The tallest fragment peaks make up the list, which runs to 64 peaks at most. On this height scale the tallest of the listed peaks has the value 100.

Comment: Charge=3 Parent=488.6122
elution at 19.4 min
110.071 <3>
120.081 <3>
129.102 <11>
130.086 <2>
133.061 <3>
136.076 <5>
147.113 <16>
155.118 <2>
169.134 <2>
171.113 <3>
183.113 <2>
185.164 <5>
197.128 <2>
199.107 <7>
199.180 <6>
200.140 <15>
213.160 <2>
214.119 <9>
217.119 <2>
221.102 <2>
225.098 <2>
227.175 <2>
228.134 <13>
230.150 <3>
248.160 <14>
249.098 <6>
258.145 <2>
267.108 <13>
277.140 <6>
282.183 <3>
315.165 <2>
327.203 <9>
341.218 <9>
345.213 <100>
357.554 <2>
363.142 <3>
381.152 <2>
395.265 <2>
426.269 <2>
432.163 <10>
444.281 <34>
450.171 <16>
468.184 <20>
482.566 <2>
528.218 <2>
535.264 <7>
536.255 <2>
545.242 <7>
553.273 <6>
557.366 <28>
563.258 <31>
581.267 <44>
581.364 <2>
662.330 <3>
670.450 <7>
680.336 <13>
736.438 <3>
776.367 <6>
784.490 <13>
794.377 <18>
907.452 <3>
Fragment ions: 147.113 [y(1) +K], 248.160 [y(2) +T], 345.213 [y(3) +P], 444.281 [y(4) +V], 557.366 [y(5) +I], 670.450 [y(6) +I], 784.490 [y(7) +N], 267.108 [b(2) +EH], 381.152 [b(4) +GG], 468.184 [b(5) +S], 581.267 [b(6) +I], 680.336 [b(7) +V], 794.377 [b(8) +N], 129.102 [y(1)-H2O], 130.086 [y(1)-NH3], 230.150 [y(2)-H2O], 327.203 [y(3)-H2O], 426.269 [y(4)-H2O], 249.098 [b(2)-H2O], 363.142 [b(4)-H2O], 450.171 [b(5)-H2O], 563.258 [b(6)-H2O], 662.330 [b(7)-H2O], 776.367 [b(8)-H2O], 553.273 [a(6)], 169.134 [int(VP-CO)], 171.113 [int(PT-CO)], 185.164 [int(IV-CO)], 197.128 [int(VP)], 199.107 [int(PT)], 199.180 [int(II-CO)], 200.140 [int(NI-CO)], 213.160 [int(IV)], 214.119 [int(VN)], 227.175 [int(II)], 228.134 [int(NI)], 258.145 [int(GSI)], 315.165 [int(GGSI)], 341.218 [int(NII)], 110.071 [imm(H)]
Call: EHGGSIVNIIVPTK
Conf.: 99%
PTMs: none
Monoisotopic mass: 1462.8144 Da
Explained intensity: 88%
Bond coverage: 11 of 13
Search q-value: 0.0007
Protein match: Peroxisomal trans-2-enoyl-CoA reductase (PECR, Q9BY49)
Protein positions: 149-162
Taxon: Homo sapiens
Observed mass: 1462.815 Da

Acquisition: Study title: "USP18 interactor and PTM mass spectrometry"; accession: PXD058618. The sample under study is from Homo sapiens. Proteins were digested with trypsin. Acquired on Q Exactive HF with HCD.